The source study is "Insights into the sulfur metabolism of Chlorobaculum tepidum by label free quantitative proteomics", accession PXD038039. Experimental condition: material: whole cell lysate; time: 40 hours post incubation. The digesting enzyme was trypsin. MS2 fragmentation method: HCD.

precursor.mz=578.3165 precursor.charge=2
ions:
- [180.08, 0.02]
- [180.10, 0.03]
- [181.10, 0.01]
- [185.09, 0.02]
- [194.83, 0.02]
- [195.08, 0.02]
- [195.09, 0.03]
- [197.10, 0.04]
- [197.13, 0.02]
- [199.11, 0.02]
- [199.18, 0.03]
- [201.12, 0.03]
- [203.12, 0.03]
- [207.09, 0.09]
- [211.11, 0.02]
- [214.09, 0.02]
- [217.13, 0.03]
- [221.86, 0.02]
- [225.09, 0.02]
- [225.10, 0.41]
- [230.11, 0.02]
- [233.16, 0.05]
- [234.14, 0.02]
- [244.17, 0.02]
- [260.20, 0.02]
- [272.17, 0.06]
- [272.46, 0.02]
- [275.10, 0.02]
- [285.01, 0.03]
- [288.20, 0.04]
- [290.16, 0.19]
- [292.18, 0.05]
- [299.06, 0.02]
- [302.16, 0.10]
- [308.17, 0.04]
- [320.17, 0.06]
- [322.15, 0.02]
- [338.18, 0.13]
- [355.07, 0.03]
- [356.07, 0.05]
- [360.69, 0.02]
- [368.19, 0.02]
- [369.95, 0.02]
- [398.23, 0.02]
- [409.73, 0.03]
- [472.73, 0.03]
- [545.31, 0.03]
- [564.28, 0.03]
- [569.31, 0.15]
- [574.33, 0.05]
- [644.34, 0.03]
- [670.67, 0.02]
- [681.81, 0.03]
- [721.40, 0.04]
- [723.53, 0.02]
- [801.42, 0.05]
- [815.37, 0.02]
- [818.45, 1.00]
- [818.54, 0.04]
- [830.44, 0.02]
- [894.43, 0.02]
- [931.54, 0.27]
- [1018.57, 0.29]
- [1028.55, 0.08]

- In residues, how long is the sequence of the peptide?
  A total of 10 residues.

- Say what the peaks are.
  288.20 is y2+, 574.33 is y5+, 721.40 is y6+, 818.45 is y7+, 409.73 is y7++, 931.54 is y8+, 1018.57 is y9+, 225.10 is b2+, 338.18 is b3+, 801.42 is y7-NH3+, 207.09 is b2-H2O+, 320.17 is b3-H2O+, 197.10 is a2+, 569.31 is p-H2O++, 201.12 is int(SI), 644.34 is int(PFSQAI)

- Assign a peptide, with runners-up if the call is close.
  HSIPFSQAIR, almost certain, 99%

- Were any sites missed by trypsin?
  It has none.

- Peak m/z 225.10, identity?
  That peak, m/z 225.10, is b2+: the first 2 residues (HS), charge 1+.

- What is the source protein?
  PucC protein (pucC, Q8KCI0), residues 342 to 351.